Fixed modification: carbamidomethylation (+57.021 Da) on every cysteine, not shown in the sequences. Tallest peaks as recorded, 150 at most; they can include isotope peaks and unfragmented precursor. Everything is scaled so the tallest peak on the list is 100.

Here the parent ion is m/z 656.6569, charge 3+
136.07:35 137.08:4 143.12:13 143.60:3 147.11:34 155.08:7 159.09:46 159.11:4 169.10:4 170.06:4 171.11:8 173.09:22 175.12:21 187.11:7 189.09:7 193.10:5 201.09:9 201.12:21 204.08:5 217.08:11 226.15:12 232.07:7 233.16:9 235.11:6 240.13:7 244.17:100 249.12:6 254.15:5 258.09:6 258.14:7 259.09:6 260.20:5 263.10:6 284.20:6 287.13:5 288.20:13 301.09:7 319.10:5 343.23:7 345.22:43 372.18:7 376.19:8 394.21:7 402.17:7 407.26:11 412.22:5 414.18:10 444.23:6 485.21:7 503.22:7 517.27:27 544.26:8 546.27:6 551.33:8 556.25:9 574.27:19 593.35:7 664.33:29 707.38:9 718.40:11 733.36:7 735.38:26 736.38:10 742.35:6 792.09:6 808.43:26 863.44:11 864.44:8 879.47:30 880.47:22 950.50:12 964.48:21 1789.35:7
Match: CASIAAVSEEAATNWFIK
Confidence: high, 99%
Lower-ranked matches: nothing close
Mods: only the fixed ones; Chemical formula: C87H134N22O28S; Theoretical neutral mass: 1966.9459 Da; Precursor error: +1.5 ppm; Cleavages seen: 10 of 17; Protein: NADH dehydrogenase [ubiquinone] 1 beta subcomplex subunit 10 (MEDL_31146, A0A8S3SAQ3); Neutral mass: 1966.949 Da; Stretches of unproven order: C1-A2, I4-A5, A6-E10, N14-W15
Ions assigned: y(1) at 147.11, imm. W at 159.09, a(2) at 204.08, b(2) at 232.07, internal AVS-18 at 240.13, internal AVS at 258.14, y(2) at 260.20, internal ATN at 287.13, b(3)-18 at 301.09, b(3) at 319.10, internal TNW at 402.17, y(3) at 407.26, b(4)-18 at 414.18, b(5)-18 at 485.21, b(5) at 503.22, b(6)-18 at 556.25, y(5) at 707.38, y(13)^2 at 733.36, b(8)-18 at 742.35, y(6) at 808.43, y(7) at 879.47, y(7) M+1 at 880.47, y(8) at 950.50

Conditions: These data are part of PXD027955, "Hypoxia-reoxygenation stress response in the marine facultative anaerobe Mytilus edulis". Source species: Mytilus edulis. Sample conditions: material: digestive gland mitochondria; extract: phosphoprotein enrichment; treatment: hypoxia-reoxygenation (10 min anoxia, 15 min reoxygenation). Proteolysis was carried out with trypsin. The spectra were recorded on Q Exactive.